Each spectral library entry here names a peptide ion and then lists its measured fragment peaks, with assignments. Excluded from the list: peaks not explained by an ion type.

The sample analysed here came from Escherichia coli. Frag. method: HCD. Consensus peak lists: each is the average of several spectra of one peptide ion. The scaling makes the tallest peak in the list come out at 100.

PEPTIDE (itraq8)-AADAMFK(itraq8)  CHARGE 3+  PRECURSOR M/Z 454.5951
mz[104.053] = 58 "Imm-M"
mz[305.209] = 17 "tag ion"
mz[376.246] = 35 "b1"
mz[447.284] = 13 "b2"
mz[451.316] = 78 "y1"
mz[562.312] = 100 "b3"
mz[598.385] = 33 "y2"
mz[605.352] = 9 "a4"
mz[633.349] = 54 "b4"
mz[764.388] = 10 "b5"
Confidence: high, 99%

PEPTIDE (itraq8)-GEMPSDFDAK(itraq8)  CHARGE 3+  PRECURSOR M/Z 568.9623
mz[104.054] = 22 "Imm-M"
mz[157.098] = 17 "int(PS-CO)"
mz[185.093] = 11 "int(PS)"
mz[235.109] = 19 "int(DF-CO)"
mz[263.104] = 13 "int(DF)"
mz[282.110] = 25 "int(PSD-H2O)"
mz[300.121] = 28 "int(PSD)"
mz[305.211] = 18 "tag ion"
mz[362.233] = 21 "b1"
mz[451.318] = 58 "y1"
mz[463.281] = 20 "a2"
mz[491.276] = 100 "b2"
mz[522.355] = 39 "y2"
mz[562.218] = 9 "int(PSDFD)"
mz[594.323] = 22 "a3"
mz[622.318] = 67 "b3"
mz[637.383] = 26 "y3"
mz[921.431] = 25 "b6"
Confidence: high, 99%

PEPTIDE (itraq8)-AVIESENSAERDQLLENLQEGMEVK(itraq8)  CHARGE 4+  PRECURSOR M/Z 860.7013
mz[101.072] = 19 "Imm-Q"
mz[102.056] = 25 "Imm-E"
mz[104.054] = 17 "Imm-M"
mz[226.084] = 10 "int(EN-H2O)"
mz[242.152] = 11 "int(QL)"
mz[243.135] = 10 "int(IE)"
mz[244.094] = 13 "int(EN)"
mz[258.111] = 17 "int(QE)"
mz[261.092] = 10 "int(ME)"
mz[305.212] = 19 "tag ion"
mz[357.179] = 12 "int(DQL)"
mz[376.250] = 51 "b1"
mz[451.319] = 100 "y1"
mz[475.320] = 42 "b2"
mz[550.389] = 51 "y2"
mz[588.405] = 21 "b3"
mz[679.433] = 29 "y3"
mz[717.450] = 16 "b4"
mz[803.409] = 13 "b12 2+"
mz[810.475] = 11 "y4"
mz[923.983] = 51 "b14 2+"
mz[980.526] = 33 "b15 2+"
mz[996.539] = 20 "y6"
mz[1045.050] = 30 "b16 2+"
mz[1102.070] = 48 "b17 2+"
mz[1158.613] = 12 "b18 2+"
Confidence: high, 99%

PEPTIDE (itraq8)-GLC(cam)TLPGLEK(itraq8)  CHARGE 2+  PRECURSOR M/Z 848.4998
mz[305.211] = 43 "tag ion"
mz[362.233] = 100 "b1"
mz[397.212] = 22 "int(PGLE)"
mz[447.325] = 41 "a2"
mz[451.319] = 87 "y1"
mz[475.319] = 76 "b2"
mz[580.365] = 26 "y2"
mz[635.352] = 49 "b3"
mz[718.385] = 46 "b4-H2O"
mz[736.397] = 99 "b4"
mz[831.474] = 38 "b5-H2O"
mz[1245.682] = 20 "b9"
Confidence: high, 99%